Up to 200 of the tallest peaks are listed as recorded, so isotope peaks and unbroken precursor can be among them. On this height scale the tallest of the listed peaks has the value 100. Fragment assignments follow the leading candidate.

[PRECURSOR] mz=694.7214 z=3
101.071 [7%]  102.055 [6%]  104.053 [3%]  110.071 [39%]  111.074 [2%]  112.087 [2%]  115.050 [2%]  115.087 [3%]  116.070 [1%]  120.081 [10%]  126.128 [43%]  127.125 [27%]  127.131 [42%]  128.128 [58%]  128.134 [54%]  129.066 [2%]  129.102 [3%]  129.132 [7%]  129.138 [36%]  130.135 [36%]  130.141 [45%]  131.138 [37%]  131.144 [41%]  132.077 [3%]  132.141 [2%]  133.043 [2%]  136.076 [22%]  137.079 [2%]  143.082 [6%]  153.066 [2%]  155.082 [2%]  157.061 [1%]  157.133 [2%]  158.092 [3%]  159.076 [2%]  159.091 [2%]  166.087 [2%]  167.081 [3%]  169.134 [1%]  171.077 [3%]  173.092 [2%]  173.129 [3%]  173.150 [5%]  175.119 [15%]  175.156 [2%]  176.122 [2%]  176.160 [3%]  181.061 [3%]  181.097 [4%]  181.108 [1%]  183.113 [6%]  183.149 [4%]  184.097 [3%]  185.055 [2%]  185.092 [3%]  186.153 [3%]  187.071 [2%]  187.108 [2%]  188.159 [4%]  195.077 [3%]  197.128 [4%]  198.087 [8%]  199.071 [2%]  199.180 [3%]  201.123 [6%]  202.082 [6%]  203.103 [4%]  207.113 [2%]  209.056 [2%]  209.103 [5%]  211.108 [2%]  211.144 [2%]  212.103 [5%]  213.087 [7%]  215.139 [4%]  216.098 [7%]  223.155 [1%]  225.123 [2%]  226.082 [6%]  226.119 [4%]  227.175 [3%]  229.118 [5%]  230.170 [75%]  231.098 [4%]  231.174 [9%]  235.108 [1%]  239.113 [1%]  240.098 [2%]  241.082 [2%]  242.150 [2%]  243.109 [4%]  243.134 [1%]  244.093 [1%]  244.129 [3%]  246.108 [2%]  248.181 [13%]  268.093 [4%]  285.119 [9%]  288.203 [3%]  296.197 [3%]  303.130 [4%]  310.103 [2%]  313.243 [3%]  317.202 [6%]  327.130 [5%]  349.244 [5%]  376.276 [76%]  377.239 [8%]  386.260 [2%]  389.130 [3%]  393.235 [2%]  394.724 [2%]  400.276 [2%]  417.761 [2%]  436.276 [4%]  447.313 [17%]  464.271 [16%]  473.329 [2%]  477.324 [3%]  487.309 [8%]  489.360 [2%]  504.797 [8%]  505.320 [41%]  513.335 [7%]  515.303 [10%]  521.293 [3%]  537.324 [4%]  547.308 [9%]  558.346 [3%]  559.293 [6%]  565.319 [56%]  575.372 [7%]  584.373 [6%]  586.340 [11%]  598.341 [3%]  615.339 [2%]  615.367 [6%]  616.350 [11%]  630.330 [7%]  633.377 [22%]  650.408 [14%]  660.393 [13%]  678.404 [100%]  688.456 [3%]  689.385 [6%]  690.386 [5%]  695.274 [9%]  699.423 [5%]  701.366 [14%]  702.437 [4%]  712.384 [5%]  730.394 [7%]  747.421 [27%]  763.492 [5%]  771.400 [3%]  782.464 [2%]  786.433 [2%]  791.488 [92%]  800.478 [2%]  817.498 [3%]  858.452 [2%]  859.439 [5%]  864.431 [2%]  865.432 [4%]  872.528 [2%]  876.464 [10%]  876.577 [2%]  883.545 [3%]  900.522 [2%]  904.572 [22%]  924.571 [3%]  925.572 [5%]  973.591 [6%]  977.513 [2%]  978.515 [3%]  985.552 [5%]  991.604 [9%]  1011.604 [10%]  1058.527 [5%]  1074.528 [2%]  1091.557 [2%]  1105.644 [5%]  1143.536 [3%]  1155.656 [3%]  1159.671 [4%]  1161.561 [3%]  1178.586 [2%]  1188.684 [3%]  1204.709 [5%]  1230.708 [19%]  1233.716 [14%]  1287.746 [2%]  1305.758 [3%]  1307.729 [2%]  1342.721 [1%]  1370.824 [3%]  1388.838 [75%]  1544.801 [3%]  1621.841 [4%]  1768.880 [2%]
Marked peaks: 376.276 y1, 505.320 y2, 633.377 y3, 747.421 y4, 876.464 y5, 977.513 y6, 1091.557 y7, 1178.586 y8, 317.202 b1, 464.271 b2, 565.319 b3, 678.404 b4, 791.488 b5, 904.572 b6, 991.604 b7, 1105.644 b8, 487.309 y2-18, 615.367 y3-18, 616.350 y3-17, 730.394 y4-17, 858.452 y5-18, 859.439 y5-17, 1074.528 y7-17, 1161.561 y8-17, 547.308 b3-18, 660.393 b4-18, 973.591 b7-18, 1188.684 b9-18, 436.276 a2, 537.324 a3, 650.408 a4, 763.492 a5, 876.577 a6, 173.129 internal LS-28, 183.113 internal LS-18, 197.128 internal TI-18, 198.087 internal NT-18, 199.180 internal IL-28, 201.123 internal LS, 202.082 internal SN, 203.103 internal TE-28, 213.087 internal TE-18, 215.139 internal TI, 216.098 internal NT, 226.082 internal EN-18, 227.175 internal IL, 231.098 internal TE, 243.109 internal NQ, 244.093 internal EN, 285.119 internal SNT-18, 303.130 internal SNT, 101.071 imm Q, 102.055 imm E, 120.081 imm F, 230.170 intact tag, 126.128 reporter ion, 127.125 reporter ion, 127.131 reporter ion, 128.128 reporter ion, 128.134 reporter ion, 129.132 reporter ion, 129.138 reporter ion, 130.135 reporter ion, 130.141 reporter ion, 131.138 reporter ion, 131.144 reporter ion, 132.141 reporter ion isotope, 231.174 intact tag isotope
Ranking:
1. [+229.1629]-SFTILLSNTENQEK[+229.1629] (secure)
Mods: a TMT 6/10/11-plex tag on the N-terminus and a TMT 6/10/11-plex tag on K14
Monoisotopic mass: 2081.1410 Da
Precursor error: +0.6 ppm
Source protein: Desmocollin-2 (DSC2, Q02487)
Organism: Homo sapiens
Measured neutral mass: 2081.142 Da
Order taken from the database: none

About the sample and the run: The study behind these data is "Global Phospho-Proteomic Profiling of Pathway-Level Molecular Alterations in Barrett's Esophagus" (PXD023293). The sample is from Homo sapiens. Experimental condition: material: esophageal biopsy; multiplexed: Barrett's esophagus, paired adjacent normal and non-Barrett's control biopsies. Proteins were digested with trypsin. Instrument for these spectra: Q Exactive HF-X. These are deconvoluted peaks, so an ion of higher charge, the precursor included, can appear at its 1+ m/z.